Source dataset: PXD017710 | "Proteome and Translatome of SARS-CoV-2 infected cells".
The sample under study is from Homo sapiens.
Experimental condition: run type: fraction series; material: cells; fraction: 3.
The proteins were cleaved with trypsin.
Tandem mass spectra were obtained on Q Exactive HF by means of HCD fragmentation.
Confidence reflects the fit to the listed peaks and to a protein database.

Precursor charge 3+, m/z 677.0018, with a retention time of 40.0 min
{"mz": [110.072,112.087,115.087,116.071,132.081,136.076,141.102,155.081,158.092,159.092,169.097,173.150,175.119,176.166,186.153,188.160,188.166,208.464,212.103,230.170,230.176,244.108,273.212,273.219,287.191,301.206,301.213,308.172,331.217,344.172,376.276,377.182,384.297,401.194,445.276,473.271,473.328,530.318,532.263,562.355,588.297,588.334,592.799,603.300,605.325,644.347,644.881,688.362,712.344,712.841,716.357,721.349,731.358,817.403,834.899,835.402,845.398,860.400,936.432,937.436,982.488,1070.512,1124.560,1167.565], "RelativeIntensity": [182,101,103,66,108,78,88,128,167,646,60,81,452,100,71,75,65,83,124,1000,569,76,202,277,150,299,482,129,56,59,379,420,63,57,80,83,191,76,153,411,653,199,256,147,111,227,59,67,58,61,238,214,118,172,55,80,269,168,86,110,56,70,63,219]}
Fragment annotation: 175.119 -> y1 +R, 532.263 -> y5, 603.300 -> y6 +A, 731.358 -> y7 +Q, 860.400 -> y8 +E, 592.799 -> y11++ +PAR, 721.349 -> y13++ +QE, 287.191 -> b1 +(+229.16)-G, 473.271 -> b2 +W, 588.297 -> b3 +D, 716.357 -> b4 +Q, 845.398 -> b5 +E, 834.899 -> b14++, 158.092 -> y1-NH3, 344.172 -> y2-NH3, 401.194 -> y3-NH3, 1070.512 -> y10-NH3, 1167.565 -> y11-NH3, 712.344 -> y13-H2O++, 712.841 -> y13-NH3++, 445.276 -> a2, 688.362 -> a4, 817.403 -> a5, 112.087 -> Imm-R-NH3, 159.092 -> Imm-W, 230.170 -> whole tag, 835.402 -> b14++ iso1
Peptide candidates:
1. (+229.16)-GWDQEPAREQAGGGWR (prob. 99%)
Modifications: a TMT 6/10/11-plex tag on the N-terminus | Molecular formula: C85[13C]4H130N27[15N]O27 | Theoretical neutral mass: 2027.9765 Da | Bonds covered: 11 of 15 | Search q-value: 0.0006 | From protein: Lipolysis-stimulated lipoprotein receptor (LSR, Q86X29) | Location: 470-485 | Organism: Homo sapiens | Order not fixed by the main ion series: P6-R8